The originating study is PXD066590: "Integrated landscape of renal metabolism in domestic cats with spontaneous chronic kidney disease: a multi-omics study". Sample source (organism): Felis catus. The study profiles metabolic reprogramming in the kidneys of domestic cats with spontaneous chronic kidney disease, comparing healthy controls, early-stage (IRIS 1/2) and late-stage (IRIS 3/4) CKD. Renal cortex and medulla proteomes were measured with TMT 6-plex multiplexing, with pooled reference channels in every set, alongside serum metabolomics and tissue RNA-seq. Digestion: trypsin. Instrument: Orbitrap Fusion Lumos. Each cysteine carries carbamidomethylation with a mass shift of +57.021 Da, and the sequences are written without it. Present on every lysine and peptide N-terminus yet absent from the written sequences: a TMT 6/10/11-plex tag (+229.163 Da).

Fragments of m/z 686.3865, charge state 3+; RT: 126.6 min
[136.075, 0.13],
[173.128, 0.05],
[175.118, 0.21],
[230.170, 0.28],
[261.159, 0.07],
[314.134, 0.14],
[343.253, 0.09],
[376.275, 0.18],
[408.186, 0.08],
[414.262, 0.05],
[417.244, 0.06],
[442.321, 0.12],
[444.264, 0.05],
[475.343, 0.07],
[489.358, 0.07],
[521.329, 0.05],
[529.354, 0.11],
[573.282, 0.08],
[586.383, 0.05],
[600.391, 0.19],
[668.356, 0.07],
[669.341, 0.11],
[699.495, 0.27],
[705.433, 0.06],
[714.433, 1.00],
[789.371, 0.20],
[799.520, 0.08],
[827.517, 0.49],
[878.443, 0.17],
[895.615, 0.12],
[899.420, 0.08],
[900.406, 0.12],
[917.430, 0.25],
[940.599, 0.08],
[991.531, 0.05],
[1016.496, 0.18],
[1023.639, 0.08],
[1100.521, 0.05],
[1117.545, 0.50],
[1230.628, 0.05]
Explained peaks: y1 +R 175.118; y3 +LE 417.244; y6 +NEE 789.371; y7 +Q 917.430; y8 +V 1016.496; y9 +T 1117.545; y10 +I 1230.628; b1 +L 343.253; b2 +V 442.321; b3 +S 529.354; b4 +A 600.391; b5 +N 714.433; b6 +L 827.517; b7 +I 940.599; y7-H2O 899.420; y7-NH3 900.406; y9-NH3 1100.521; b8-H2O 1023.639; a6 799.520; cleaved tag 230.170
Potential peptides:
1) LVSANLITVQNEELER (very strong, 99%)
Modifications: only the fixed ones
Chemical formula: C86[13C]4H154N23[15N]O30
Backbone bonds with an ion: 12 of 15
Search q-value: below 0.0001
Species: Felis catus
Neutral mass: 2056.138 Da
Order taken from the database: N11-E13, L14-E15